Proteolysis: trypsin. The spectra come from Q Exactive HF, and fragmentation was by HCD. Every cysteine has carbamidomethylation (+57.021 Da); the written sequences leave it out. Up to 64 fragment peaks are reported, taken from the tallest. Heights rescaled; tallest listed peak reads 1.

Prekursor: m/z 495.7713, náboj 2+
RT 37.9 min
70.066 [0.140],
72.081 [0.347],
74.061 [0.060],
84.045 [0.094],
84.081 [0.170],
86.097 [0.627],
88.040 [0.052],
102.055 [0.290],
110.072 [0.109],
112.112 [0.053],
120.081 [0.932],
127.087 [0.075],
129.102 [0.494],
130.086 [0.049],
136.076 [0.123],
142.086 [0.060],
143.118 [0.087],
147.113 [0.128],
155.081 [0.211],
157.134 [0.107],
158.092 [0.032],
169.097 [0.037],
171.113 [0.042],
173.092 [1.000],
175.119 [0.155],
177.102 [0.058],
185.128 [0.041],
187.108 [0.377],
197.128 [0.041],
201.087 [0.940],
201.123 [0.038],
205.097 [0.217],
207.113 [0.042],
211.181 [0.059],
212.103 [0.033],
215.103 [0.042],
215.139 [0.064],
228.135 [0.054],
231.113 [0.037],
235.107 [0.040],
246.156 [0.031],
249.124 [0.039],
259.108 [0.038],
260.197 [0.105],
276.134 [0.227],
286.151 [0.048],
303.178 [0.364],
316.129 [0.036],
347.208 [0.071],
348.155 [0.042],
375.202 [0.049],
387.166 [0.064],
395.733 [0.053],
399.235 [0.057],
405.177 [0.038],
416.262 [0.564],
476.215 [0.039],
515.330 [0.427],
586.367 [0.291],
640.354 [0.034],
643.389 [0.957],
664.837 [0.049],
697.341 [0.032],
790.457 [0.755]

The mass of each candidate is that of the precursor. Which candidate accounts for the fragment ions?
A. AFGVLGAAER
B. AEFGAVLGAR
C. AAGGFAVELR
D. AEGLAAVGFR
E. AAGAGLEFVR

Chosen: B (AEFGAVLGAR). Matching the b and y ions to the spectrum gives 3 for A, 13 for B, 1 for C, 4 for D and 1 for E.

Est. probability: 99%
Labelled peaks: y(1) at 175.119, y(2) at 246.156, y(3) at 303.178, y(4) at 416.262, y(5) at 515.330, y(6) at 586.367, y(7) at 643.389, y(8) at 790.457, y(8)++ at 395.733, b(2) at 201.087, b(3) at 348.155, b(4) at 405.177, b(5) at 476.215, y(1)-NH3 at 158.092, y(3)-NH3 at 286.151, y(4)-NH3 at 399.235, b(4)-H2O at 387.166, a(2) at 173.092, internal AV-CO at 143.118, internal AV at 171.113, internal FG-CO at 177.102, internal FG at 205.097, internal GAV at 228.135, internal FGA at 276.134, internal FGAV at 375.202, imm V at 72.081, imm E-H2O at 84.045, imm L/I at 86.097, imm E at 102.055, imm F at 120.081